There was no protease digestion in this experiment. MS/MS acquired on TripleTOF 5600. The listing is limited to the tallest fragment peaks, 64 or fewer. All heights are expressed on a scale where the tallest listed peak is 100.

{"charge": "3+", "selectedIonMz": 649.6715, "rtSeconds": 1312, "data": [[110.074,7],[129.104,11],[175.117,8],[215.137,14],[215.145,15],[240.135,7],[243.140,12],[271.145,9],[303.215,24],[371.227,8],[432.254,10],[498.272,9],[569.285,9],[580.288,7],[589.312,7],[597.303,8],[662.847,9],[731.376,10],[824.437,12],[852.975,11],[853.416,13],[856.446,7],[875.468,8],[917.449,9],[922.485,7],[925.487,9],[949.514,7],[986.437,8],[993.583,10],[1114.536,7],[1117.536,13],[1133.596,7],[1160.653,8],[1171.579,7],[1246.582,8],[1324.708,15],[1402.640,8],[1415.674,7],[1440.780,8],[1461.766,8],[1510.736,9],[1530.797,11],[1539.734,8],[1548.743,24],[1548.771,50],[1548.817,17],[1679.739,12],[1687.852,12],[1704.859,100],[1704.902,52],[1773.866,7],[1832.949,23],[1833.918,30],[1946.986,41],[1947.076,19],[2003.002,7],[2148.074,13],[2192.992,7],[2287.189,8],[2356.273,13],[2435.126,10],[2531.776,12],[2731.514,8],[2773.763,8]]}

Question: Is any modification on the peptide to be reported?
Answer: No, none to report.

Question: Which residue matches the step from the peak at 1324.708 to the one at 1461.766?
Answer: Taking the difference yields 137.058, in agreement with histidine (H), residue mass 137.059.

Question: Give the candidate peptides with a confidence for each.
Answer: LEGVSHFFRELAEEKR
Probability: 99%
Alternatives: none

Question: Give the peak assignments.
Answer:
110.074 immonium H
175.117 y1
215.137 a2
303.215 y2
432.254 y3
580.288 int. FFRE
589.312 y9²⁺
662.847 y10²⁺
731.376 y11²⁺
824.437 y13²⁺
856.446 y7-H2O
917.449 b8
1324.708 y10
1461.766 y11
1530.797 y12-H2O
1548.771 y12
1687.852 y14-NH3
1704.902 y14
1833.918 y15

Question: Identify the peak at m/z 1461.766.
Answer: The signal at m/z 1461.766 is annotated y11: the last 11 residues (HFFRELAEEKR), charge 1+.